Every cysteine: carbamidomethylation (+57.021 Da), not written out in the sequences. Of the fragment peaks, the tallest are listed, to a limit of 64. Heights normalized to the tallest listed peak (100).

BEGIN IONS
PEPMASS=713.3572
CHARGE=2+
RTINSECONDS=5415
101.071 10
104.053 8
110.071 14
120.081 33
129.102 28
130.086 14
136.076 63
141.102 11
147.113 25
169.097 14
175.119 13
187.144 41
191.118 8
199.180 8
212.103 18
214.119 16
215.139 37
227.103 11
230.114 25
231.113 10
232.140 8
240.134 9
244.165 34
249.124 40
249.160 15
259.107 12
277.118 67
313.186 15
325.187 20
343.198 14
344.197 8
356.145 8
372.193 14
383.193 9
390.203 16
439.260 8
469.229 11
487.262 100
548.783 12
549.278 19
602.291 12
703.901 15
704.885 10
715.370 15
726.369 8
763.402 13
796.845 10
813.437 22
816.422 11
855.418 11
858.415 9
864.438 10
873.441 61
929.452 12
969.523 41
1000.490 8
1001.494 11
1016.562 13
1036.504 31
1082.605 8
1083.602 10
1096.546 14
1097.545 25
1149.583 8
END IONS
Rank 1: EFLYGTLDPNTR
Est. probability: 0.99
PTMs: none; Elemental formula: C64H96N16O21; Error: +4.4 ppm; Bond coverage: 9 of 11; Protein's organism: Nematostella vectensis; Residues the ladder does not order: E1-F2, N10-T11
Annotated peaks: 487.262 -> y4 | 277.118 -> b2 | 136.076 -> imm. Y | 873.441 -> y8 | 187.144 -> internal TL-CO | 249.124 -> a2 | 215.139 -> internal TL | 120.081 -> imm. F | 1036.504 -> b9 | 212.103 -> internal PN | 390.203 -> b3 | 715.370 -> y6 | 372.193 -> b3-H2O | 175.119 -> y1 | 259.107 -> b2-H2O | 602.291 -> y5 | 816.422 -> y7 | 1149.583 -> y10
Apparently also in the isolation window: QTLLGVTPEELPK/2 at m/z 712.91, with 147.113 -> y1 | 230.114 -> b2 | 244.165 -> y2 | 343.198 -> b3 | 813.437 -> y7 | 969.523 -> y9 | 1082.605 -> y10

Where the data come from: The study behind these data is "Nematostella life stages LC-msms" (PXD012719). Sample source (organism): Nematostella vectensis. Proteins were digested with trypsin. Fragmentation: HCD; instrument: Q Exactive.